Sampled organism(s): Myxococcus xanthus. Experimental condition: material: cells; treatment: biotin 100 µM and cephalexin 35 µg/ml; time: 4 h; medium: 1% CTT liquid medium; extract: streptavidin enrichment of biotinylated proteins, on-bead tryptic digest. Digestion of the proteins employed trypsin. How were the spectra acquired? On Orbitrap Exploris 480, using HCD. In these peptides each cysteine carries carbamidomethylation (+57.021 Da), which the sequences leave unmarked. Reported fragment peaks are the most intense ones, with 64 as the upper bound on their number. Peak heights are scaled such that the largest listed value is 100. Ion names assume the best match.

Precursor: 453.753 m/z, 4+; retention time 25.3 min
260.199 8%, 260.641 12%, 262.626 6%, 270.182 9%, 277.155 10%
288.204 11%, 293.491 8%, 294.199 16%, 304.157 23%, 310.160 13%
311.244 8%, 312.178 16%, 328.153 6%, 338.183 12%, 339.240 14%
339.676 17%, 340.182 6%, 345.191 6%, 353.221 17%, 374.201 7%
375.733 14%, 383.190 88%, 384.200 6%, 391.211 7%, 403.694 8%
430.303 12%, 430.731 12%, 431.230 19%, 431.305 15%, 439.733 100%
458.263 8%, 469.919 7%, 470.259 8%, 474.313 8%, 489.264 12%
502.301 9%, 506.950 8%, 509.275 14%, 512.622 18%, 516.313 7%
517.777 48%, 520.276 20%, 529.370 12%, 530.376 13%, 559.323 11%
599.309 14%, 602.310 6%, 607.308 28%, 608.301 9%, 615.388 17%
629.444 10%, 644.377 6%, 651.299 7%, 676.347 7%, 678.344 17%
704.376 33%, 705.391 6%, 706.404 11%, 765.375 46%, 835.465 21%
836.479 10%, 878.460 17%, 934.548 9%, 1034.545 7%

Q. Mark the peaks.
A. 312.18 -> y(2); 520.28 -> y(4); 260.64 -> y(4)(2+); 607.31 -> y(5); 304.16 -> y(5)(2+); 678.34 -> y(6); 339.68 -> y(6)(2+); 765.38 -> y(7); 383.19 -> y(7)(2+); 878.46 -> y(8); 439.73 -> y(8)(2+); 293.49 -> y(8)(3+); 489.26 -> y(9)(2+); 1034.55 -> y(10); 517.78 -> y(10)(2+); 599.31 -> y(11)(2+); 704.38 -> y(13)(2+); 469.92 -> y(13)(3+); 512.62 -> y(14)(3+); 277.16 -> b(2); 502.30 -> b(4); 615.39 -> b(5); 835.47 -> b(7); 934.55 -> b(8); 430.73 -> y(8)-H2O(2+); 559.32 -> b(10)-NH3(2+); 270.18 -> int(GVL); 339.24 -> int(LKP); 431.23 -> int(PLYG)

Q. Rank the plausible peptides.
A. YLKPLYGVLSASHAHR
Chance of being right: 99%

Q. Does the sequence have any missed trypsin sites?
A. None.

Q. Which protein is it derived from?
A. Aminopeptidase N (HNV28_25570, A0A7Y4MUK2), residues 540 to 555.